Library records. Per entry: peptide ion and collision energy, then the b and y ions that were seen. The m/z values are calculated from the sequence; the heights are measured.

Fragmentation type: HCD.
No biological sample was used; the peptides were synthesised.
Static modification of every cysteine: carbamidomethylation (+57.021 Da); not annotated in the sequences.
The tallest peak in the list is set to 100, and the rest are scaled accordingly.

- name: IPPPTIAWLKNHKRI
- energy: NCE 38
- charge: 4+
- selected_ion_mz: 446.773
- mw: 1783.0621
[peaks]
(132.102; 38) <y_1>
(211.144; 37) <b_2>
(288.203; 24) <y_2>
(308.197; 7) <b_3>
(334.204; 14) <y_5(2+)>
(398.251; 62) <y_6(2+)>
(416.298; 36) <y_3>
(454.793; 56) <y_7(2+)>
(492.965; 22) <y_12(3+)>
(506.297; 56) <b_5>
(525.316; 43) <y_13(3+)>
(547.833; 52) <y_8(2+)>
(553.357; 48) <y_4>
(583.351; 65) <y_9(2+)>
(619.381; 6) <b_6>
(639.893; 26) <y_10(2+)>
(667.400; 100) <y_5>
(690.419; 33) <b_7>
(738.944; 46) <y_12(2+)>
(787.470; 13) <y_13(2+)>
(795.495; 85) <y_6>
(908.579; 48) <y_7>
(1094.658; 16) <y_8>
(1165.695; 18) <y_9>
(1278.779; 5) <y_10>
END

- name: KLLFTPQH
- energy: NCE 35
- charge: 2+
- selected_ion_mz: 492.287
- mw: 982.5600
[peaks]
(156.077; 96) <y_1>
(242.186; 10) <b_2>
(284.135; 6) <y_2>
(355.270; 9) <b_3>
(381.188; 100) <y_3>
(482.236; 17) <y_4>
(502.339; 3) <b_4>
(603.386; 6) <b_5>
(629.304; 8) <y_5>
(742.388; 17) <y_6>
(828.498; 3) <b_7>
(855.472; 7) <y_7>
END

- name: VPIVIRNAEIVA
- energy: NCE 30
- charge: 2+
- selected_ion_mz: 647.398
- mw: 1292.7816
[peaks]
(189.123; 45) <y_2>
(197.128; 26) <b_2>
(302.207; 3) <y_3>
(310.213; 20) <b_3>
(409.281; 10) <b_4>
(431.250; 2) <y_4>
(432.277; 5) <b_8(2+)>
(496.798; 95) <b_9(2+)>
(553.340; 49) <b_10(2+)>
(597.864; 4) <y_11(2+)>
(602.874; 3) <b_11(2+)>
(678.466; 3) <b_6>
(772.431; 6) <y_7>
(792.509; 1) <b_7>
(863.546; 5) <b_8>
(885.515; 15) <y_8>
(984.584; 24) <y_9>
(992.589; 100) <b_9>
(1097.668; 20) <y_10>
(1105.673; 81) <b_10>
(1194.720; 8) <y_11>
END

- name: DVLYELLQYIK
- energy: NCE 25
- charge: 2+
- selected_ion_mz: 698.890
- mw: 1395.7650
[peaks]
(147.113; 19) <y_1>
(215.103; 73) <b_2>
(260.197; 8) <y_2>
(328.187; 45) <b_3>
(423.260; 19) <y_3>
(491.250; 8) <b_4>
(535.300; 7) <y_8(2+)>
(551.319; 23) <y_4>
(591.842; 10) <y_9(2+)>
(620.293; 10) <b_5>
(664.403; 27) <y_5>
(733.377; 12) <b_6>
(777.487; 37) <y_6>
(846.461; 7) <b_7>
(906.529; 78) <y_7>
(974.519; 3) <b_8>
(1069.593; 100) <y_8>
(1137.583; 8) <b_9>
(1182.677; 44) <y_9>
(1250.667; 1) <b_10>
END

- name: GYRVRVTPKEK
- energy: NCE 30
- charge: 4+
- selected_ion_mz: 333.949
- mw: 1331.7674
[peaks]
(147.113; 21) <y_1>
(189.100; 2) <b_3(2+)>
(211.459; 1) <b_5(3+)>
(221.092; 3) <b_2>
(251.155; 9) <y_4(2+)>
(276.155; 17) <y_2>
(278.164; 3) <b_7(3+)>
(316.685; 48) <b_5(2+)>
(353.214; 4) <b_9(3+)>
(366.219; 21) <b_6(2+)>
(377.193; 5) <b_3>
(396.228; 15) <b_10(3+)>
(404.250; 13) <y_3>
(416.743; 100) <b_7(2+)>
(429.264; 4) <y_7(2+)>
(465.269; 3) <b_8(2+)>
(476.262; 2) <b_4>
(478.798; 2) <y_8(2+)>
(501.303; 8) <y_4>
(529.317; 21) <b_9(2+)>
(602.351; 3) <y_5>
END

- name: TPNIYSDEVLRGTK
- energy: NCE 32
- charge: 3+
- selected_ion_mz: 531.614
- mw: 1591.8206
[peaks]
(147.113; 19) <y_1>
(199.108; 25) <b_2>
(248.160; 2) <y_2>
(287.687; 3) <y_5(2+)>
(305.182; 6) <y_3>
(313.151; 13) <b_3>
(337.221; 9) <y_6(2+)>
(401.743; 16) <y_7(2+)>
(426.235; 9) <b_4>
(459.256; 12) <y_8(2+)>
(461.283; 11) <y_4>
(502.772; 42) <y_9(2+)>
(574.367; 30) <y_5>
(584.304; 100) <y_10(2+)>
(589.298; 5) <b_5>
(640.846; 42) <y_11(2+)>
(673.436; 15) <y_6>
(697.867; 55) <y_12(2+)>
(723.865; 1) <b_13(2+)>
(746.394; 20) <y_13(2+)>
(791.357; 5) <b_7>
(802.478; 14) <y_7>
(917.505; 13) <y_8>
(1004.537; 29) <y_9>
(1167.600; 25) <y_10>
(1280.684; 2) <y_11>
END

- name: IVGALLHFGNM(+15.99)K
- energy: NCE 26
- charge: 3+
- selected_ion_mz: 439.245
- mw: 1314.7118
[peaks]
(147.113; 4) <y_1>
(213.160; 17) <b_2>
(270.181; 1) <b_3>
(294.148; 2) <y_2>
(341.218; 3) <b_4>
(375.174; 12) <y_6(2+)>
(408.191; 2) <y_3>
(431.716; 9) <y_7(2+)>
(465.213; 9) <y_4>
(488.258; 8) <y_8(2+)>
(523.776; 9) <y_9(2+)>
(552.287; 100) <y_10(2+)>
(601.821; 36) <y_11(2+)>
(612.281; 19) <y_5>
(749.340; 28) <y_6>
(862.424; 11) <y_7>
(975.508; 3) <y_8>
END

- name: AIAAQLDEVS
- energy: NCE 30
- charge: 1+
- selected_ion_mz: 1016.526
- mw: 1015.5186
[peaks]
(106.050; 3) <y_1>
(185.128; 40) <b_2>
(205.118; 4) <y_2>
(256.166; 100) <b_3>
(327.203; 64) <b_4>
(455.261; 84) <b_5>
(562.272; 5) <y_5>
(568.345; 35) <b_6>
(683.372; 23) <b_7>
(812.415; 27) <b_8>
(911.483; 8) <b_9>
END